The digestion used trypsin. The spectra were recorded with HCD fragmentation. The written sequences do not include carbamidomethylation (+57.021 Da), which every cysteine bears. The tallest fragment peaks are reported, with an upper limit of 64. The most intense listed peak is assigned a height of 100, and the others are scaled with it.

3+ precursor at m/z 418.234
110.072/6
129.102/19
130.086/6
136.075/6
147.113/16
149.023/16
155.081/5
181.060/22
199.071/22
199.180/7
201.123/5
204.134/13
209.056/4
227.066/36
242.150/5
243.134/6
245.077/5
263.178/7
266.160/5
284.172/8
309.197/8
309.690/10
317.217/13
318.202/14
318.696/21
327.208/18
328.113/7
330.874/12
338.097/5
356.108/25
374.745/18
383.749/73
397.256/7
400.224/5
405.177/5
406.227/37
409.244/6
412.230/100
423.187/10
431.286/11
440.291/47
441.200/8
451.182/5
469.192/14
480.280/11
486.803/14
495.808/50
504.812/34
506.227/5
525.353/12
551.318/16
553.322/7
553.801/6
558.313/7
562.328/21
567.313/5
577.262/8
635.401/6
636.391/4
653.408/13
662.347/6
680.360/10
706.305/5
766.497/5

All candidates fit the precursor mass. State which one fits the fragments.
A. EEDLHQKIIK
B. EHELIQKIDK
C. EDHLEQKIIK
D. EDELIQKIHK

Chosen: D (EDELIQKIHK). Compare the matched b and y ions: 6 for A, 3 for B, 5 for C and 14 for D.

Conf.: high, 99%
Labelled peaks: 147.113 y1; 284.172 y2; 397.256 y3; 525.353 y4; 263.178 y4(2+); 653.408 y5; 327.208 y5(2+); 766.497 y6; 383.749 y6(2+); 440.291 y7(2+); 504.812 y8(2+); 562.328 y9(2+); 245.077 b2; 553.801 b9(2+); 129.102 y1-18; 130.086 y1-17; 266.160 y2-18; 318.696 y5-17(2+); 495.808 y8-18(2+); 553.322 y9-18(2+); 227.066 b2-18; 356.108 b3-18; 469.192 b4-18; 412.230 p-18(3+); 242.150 int. IQ; 243.134 int. EL; 110.072 H immonium